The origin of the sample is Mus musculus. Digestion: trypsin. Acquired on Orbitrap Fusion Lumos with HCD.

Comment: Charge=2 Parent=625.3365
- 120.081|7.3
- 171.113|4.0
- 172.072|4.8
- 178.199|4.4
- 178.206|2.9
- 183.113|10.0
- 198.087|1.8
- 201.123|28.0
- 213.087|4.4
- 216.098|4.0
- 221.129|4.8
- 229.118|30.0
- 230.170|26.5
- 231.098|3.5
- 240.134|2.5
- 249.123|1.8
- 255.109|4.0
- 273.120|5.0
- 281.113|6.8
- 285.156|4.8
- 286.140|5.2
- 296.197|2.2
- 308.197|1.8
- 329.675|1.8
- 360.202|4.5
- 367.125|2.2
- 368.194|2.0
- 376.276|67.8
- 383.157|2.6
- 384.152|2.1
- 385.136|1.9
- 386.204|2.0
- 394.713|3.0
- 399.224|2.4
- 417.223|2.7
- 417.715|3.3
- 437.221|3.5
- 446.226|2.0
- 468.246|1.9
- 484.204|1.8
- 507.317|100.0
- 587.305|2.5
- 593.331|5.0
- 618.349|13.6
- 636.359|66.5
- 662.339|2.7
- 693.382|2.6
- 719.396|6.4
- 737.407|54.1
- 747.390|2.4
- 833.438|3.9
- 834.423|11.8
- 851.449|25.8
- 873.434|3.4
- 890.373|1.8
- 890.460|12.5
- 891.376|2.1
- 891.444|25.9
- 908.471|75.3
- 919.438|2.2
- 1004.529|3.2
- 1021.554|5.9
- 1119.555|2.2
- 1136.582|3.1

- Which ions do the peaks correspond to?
  376.276 = y1 +K(+229.16), 507.317 = y2 +M, 636.359 = y3 +E, 737.407 = y4 +T, 851.449 = y5 +N, 908.471 = y6 +G, 1021.554 = y7 +I, 1136.582 = y8 +D, 229.118 = b2 +LD, 399.224 = b4 +IG, 618.349 = y3-H2O, 719.396 = y4-H2O, 360.202 = y4-H2O++, 833.438 = y5-H2O, 834.423 = y5-NH3, 417.223 = y5-H2O++, 417.715 = y5-NH3++, 890.460 = y6-H2O, 891.444 = y6-NH3, 446.226 = y6-NH3++, 1004.529 = y7-NH3, 1119.555 = y8-NH3, 201.123 = a2, 171.113 = int IG, 172.072 = int GN, 198.087 = int NT-H2O, 213.087 = int TE-H2O, 216.098 = int NT, 231.098 = int TE, 255.109 = int GNT-H2O, 273.120 = int GNT, 285.156 = int IGN, 286.140 = int DIG, 386.204 = int IGNT, 230.170 = intact tag

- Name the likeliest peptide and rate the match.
  LDIGNTEMK(+229.16)
Match probability: 0.99

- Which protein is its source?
  B-cell receptor-associated protein 31 (Bcap31, Q61335), residues 168 to 176.

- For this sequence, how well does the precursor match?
  The mass error is -0.2 ppm, as the calculated m/z is 625.3366.

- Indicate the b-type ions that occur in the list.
  b2 and b4.